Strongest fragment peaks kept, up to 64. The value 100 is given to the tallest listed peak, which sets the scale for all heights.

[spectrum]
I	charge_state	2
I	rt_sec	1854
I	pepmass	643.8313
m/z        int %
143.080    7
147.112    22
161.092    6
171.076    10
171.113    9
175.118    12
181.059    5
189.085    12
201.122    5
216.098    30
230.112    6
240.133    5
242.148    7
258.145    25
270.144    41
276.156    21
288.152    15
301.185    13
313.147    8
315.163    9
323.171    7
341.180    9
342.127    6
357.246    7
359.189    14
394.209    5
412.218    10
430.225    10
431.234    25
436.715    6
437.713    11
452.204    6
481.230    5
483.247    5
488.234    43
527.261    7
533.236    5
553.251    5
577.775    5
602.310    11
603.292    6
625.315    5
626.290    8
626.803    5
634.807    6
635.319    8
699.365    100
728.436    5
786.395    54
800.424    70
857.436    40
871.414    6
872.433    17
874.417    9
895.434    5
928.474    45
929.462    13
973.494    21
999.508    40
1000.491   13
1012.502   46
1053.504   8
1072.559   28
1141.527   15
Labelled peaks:
mz,ion
143.080,internal AA
147.112,y1
161.092,a2
171.076,b2-18
171.113,internal VA
189.085,b2
201.122,internal TV
230.112,internal AAS
242.148,internal VAA
270.144,b3-18
288.152,b3
323.171,internal PPQ
341.180,b4-18
359.189,b4
412.218,b5-18
430.225,b5
483.247,b6-18
488.234,y4-17
602.310,y5
635.319,precursor-17^2+
699.365,y6
786.395,y7
857.436,y8
928.474,y9
999.508,y10
Peptide matches:
- STVAAASPPQETK	0.95
- STVAAASPPQTEK	0.05
Modified residues: none
Elemental formula: C54H91N15O21
Monoisotopic mass: 1285.6514 Da
Precursor neutral mass: 1285.648 Da
Order taken from the database: S1-T2, P9-T12

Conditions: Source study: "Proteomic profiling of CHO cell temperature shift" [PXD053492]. The sample was prepared from Cricetulus griseus. Peptides were generated by digestion with trypsin. Run on Orbitrap Eclipse, fragmented with HCD.